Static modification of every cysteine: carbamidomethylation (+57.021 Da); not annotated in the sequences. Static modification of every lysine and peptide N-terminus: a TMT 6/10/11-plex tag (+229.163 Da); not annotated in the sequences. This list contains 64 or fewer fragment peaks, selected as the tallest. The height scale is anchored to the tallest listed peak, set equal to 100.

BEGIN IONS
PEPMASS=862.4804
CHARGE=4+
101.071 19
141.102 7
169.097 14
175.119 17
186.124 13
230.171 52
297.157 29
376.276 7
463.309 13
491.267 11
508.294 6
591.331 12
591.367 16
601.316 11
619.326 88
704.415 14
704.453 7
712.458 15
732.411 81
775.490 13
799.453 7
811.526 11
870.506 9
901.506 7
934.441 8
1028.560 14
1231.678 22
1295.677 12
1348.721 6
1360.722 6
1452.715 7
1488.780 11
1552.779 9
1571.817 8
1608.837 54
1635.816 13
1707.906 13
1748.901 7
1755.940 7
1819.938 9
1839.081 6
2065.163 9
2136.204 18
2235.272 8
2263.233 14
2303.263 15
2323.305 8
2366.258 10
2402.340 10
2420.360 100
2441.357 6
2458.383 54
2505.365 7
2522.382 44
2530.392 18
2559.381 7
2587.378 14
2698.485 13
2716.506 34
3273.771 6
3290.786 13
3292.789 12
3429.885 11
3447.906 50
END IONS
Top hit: SSSQIPAQPSVAKVPYGKGPSFNQER (probable)
Formula: C145[13C]12H251N38[15N]3O45
Matched intensity: 47%
Bonds covered: 12 of 25
Species: Homo sapiens
Measured neutral mass: 3445.892 Da
Residues whose order the peaks leave open: S1-S3, P6-Q8, P9-S10, P15-Y16, G17-K18, G19-E25
Peak assignments: Q immonium = 101.071; y1 = 175.119; intact tag = 230.171; int. PAQ = 297.157; b3 = 491.267; a4 = 591.331; b4-H2O = 601.316; b4 = 619.326; a5 = 704.415; int. PSVAK = 712.458; b5 = 732.411; int. PSVAKV = 811.526; b13^2 = 870.506; y8 = 934.441; b8 = 1028.560; y10 = 1348.721; y12 = 1608.837; y13 = 1707.906; b14 = 1839.081; y14 = 2065.163; y15 = 2136.204; y16 = 2235.272; y18-NH3 = 2402.340; y19-NH3 = 2530.392; y21-NH3 = 2698.485

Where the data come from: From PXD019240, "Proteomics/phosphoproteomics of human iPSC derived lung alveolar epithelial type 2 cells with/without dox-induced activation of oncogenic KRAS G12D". Species: Homo sapiens. Sample details: strain: iPSC line with NKX2-1 GFP and SFTPC tdTomato reporters; material: iPSC-derived alveolar epithelial type 2 cells; genotype: doxycycline-inducible KRAS G12D in AAVS1; extract: whole proteome; tmt mix: doxycycline vs vehicle. Proteins were cut into peptides with trypsin. The instrument used was Q Exactive HF-X. Multiply charged fragments may be listed at their singly charged m/z, since the data were charge-deconvoluted.